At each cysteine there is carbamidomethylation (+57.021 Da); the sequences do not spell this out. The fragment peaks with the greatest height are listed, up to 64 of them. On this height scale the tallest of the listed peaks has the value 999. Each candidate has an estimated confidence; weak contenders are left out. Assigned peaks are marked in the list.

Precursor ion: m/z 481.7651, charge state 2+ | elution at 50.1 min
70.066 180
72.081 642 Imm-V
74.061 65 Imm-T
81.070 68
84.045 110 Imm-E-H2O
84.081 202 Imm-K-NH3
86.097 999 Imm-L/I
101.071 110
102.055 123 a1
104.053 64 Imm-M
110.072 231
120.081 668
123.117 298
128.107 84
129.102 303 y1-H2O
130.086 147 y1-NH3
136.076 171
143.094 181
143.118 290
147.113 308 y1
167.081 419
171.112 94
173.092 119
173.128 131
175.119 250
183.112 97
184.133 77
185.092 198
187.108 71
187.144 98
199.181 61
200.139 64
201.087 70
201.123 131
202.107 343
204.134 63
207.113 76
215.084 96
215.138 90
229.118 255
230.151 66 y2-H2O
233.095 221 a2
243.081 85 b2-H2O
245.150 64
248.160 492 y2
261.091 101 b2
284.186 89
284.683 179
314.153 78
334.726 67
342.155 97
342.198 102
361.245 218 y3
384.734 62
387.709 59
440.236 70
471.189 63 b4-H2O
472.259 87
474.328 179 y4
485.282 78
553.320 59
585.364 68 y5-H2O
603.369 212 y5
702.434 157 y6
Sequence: EMVEIITK
Probability: 0.99
Mass error: +0.2 ppm | Share of listed intensity explained: 44% | Species: Mus musculus | Observed mass: 961.516 Da

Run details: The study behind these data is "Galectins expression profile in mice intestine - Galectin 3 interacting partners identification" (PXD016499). The analysed material came from Mus musculus. The sample: strain: C57BL/6; material: jejunum enterocytes. The proteins underwent trypsin digestion. Frag. method: HCD.